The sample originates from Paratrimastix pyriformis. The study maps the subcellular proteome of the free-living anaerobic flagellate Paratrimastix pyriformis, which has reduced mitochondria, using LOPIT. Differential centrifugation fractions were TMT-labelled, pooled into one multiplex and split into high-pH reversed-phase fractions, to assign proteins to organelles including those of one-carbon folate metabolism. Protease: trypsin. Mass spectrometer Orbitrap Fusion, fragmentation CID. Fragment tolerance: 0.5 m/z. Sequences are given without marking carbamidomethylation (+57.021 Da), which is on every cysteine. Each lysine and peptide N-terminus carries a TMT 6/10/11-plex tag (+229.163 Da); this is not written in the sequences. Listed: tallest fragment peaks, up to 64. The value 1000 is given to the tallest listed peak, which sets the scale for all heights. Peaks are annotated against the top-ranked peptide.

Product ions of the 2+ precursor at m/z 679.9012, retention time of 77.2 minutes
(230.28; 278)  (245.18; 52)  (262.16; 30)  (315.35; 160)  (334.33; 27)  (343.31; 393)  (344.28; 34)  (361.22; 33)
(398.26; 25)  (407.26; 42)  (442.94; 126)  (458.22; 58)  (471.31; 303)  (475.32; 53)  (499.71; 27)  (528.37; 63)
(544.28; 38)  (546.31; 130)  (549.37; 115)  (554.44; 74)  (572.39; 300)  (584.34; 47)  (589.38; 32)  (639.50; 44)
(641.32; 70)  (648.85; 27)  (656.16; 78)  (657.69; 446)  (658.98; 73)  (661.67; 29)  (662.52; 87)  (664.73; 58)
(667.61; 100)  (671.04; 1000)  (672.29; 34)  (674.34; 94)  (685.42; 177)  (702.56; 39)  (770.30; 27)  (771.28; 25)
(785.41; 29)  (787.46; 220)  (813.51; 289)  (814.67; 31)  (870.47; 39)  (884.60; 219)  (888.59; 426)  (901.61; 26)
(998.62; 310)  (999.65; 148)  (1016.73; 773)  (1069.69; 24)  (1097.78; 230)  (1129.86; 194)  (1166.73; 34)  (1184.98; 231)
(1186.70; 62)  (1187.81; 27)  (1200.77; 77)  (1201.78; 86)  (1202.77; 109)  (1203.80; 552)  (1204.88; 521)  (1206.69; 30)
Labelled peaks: y2 +SR 262.16 | y3 +V 361.22 | y4 +N 475.32 | y5 +A 546.31 | y6 +Q 674.34 | y7 +L 787.46 | y8 +T 888.59 | y9 +Q 1016.73 | b1 +L 343.31 | b2 +Q 471.31 | b3 +T 572.39 | b4 +L 685.42 | b5 +Q 813.51 | b6 +A 884.60 | b7 +N 998.62 | b8 +V 1097.78 | y2-NH3 245.18 | y4-NH3 458.22 | y5-H2O 528.37 | y8-H2O 870.47 | b3-H2O 554.44 | b4-H2O 667.61 | b9-H2O 1166.73 | a1 315.35 | a8 1069.69 | precursor-H2O^2 671.04 | b5 13C 814.67 | b7 13C 999.65
Ranking:
#1 LQTLQANVSR (confident, 99%)
PTMs: only the fixed ones; Precursor mass error: -0.2 ppm; Intensity explained: 60%; Bond coverage: 8 of 9; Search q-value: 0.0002; From protein: Eukaryotic translation initiation factor 3 subunit L (PAPYR_6321, A0ABQ8UFM6); Organism: Paratrimastix pyriformis; Order taken from the database: S9-R10